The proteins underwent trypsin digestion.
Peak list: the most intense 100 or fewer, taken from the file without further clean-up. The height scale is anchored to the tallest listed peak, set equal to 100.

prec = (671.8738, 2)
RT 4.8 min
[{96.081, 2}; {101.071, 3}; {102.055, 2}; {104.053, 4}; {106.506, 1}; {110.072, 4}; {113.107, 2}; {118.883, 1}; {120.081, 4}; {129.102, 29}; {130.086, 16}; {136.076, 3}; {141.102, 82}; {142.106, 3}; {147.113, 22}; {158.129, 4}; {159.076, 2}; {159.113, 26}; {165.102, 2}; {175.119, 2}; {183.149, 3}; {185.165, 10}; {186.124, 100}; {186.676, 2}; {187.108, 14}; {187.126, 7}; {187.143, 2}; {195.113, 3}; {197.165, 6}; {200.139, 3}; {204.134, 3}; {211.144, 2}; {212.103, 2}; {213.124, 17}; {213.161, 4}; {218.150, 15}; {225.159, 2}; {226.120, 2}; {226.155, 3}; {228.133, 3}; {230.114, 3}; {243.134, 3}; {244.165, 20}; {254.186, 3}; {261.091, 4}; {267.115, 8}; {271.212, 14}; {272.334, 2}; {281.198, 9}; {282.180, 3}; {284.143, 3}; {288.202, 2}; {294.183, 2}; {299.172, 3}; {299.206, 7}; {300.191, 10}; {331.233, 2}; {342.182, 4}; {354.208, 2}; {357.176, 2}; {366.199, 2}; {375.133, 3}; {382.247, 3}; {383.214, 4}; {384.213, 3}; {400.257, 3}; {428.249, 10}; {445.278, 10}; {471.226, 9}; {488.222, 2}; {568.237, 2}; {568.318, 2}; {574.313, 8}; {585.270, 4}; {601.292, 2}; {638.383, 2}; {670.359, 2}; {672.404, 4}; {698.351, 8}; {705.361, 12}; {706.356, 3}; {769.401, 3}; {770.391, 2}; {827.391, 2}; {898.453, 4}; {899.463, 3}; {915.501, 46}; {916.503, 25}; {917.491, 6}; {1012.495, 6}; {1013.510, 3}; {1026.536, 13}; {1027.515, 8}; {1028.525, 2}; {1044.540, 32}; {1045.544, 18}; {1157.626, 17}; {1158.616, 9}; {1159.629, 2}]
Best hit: (cam)-KIEPIMENLAK
Confidence in the match: 80%
Could also be: K(cam)IEPIMENLAK (prob. 5%)
Same sequence; the site is what is uncertain.
Neutral mass: 1341.733 Da
Explained peaks, assuming the first:
102.055 imm. E
104.053 imm. M
129.102 y1-H2O+
130.086 y1-NH3+
147.113 y1+
158.129 a1+
183.149 internal PI-CO
186.124 b1+
187.126 b1+ 13C
200.139 y2-H2O+
211.144 internal PI
218.150 y2+
228.133 internal NL
243.134 internal IE
261.091 internal ME
271.212 a2+
281.198 b2-H2O+
282.180 b2-NH3+
299.172 internal NLA
299.206 b2+
331.233 y3+
342.182 internal PIM
357.176 internal ENL
375.133 internal MEN
400.257 a3+
428.249 b3+
445.278 y4+
471.226 internal EPIM
574.313 y5+
585.270 internal PIMEN
638.383 b5+
698.351 internal PIMENL
705.361 y6+
915.501 y8+
916.503 y8+ 13C
1012.495 b8+
1026.536 y9-H2O+
1027.515 y9-NH3+
1028.525 y9-NH3+ 13C
1044.540 y9+
1045.544 y9+ 13C
1157.626 y10+